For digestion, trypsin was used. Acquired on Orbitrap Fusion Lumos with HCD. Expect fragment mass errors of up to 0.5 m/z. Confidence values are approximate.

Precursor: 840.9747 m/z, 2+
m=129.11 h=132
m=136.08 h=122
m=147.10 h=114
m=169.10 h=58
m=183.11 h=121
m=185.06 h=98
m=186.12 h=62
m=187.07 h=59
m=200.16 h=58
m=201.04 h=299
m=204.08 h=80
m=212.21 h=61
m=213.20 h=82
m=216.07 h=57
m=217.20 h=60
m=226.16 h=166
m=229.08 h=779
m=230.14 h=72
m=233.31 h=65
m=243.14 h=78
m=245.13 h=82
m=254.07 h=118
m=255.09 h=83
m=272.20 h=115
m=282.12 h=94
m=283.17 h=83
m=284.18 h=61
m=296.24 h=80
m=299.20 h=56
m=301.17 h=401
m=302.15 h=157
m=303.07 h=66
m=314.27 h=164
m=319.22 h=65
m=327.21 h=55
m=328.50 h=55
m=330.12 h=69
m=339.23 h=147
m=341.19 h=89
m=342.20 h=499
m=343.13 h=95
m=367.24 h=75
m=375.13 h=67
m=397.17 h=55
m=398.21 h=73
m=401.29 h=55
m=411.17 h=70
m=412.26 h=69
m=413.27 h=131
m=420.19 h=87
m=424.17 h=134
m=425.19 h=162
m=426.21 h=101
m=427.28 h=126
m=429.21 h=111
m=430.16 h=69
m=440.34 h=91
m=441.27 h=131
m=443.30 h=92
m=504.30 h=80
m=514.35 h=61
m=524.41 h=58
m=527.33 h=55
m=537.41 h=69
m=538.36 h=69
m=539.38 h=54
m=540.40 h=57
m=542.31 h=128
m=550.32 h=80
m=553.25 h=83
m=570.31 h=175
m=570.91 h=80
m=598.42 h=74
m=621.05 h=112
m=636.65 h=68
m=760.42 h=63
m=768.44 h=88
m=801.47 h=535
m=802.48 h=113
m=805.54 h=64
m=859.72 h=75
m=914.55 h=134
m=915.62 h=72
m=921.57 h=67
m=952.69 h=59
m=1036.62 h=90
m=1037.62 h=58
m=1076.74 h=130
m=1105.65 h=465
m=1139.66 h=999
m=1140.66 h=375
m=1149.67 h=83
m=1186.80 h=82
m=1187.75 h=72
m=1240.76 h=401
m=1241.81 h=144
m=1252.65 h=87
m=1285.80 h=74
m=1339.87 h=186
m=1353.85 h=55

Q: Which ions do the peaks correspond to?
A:
147.10  y1 +K
375.13  y3 +VE
504.30  y4 +E
801.47  y7 +PTV
401.29  y7 2+
914.55  y8 +L
1139.66  y10 +PQ
570.31  y10 2+
1240.76  y11 +T
621.05  y11 2+
1339.87  y12 +V
229.08  b2 +VE
342.20  b3 +I
441.27  b4 +V
542.31  b5 +T
129.11  y1-H2O
524.41  b5-H2O
201.04  a2
314.27  a3
413.27  a4
514.35  a5
1149.67  a11
802.48  y7 M+1
915.62  y8 M+1
1140.66  y10 M+1
1241.81  y11 M+1

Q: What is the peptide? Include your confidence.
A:
* VEIVTPQLPTVEVEK (0.99)

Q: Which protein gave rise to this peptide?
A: Periaxin (Prx, O55103), residues 849 to 863.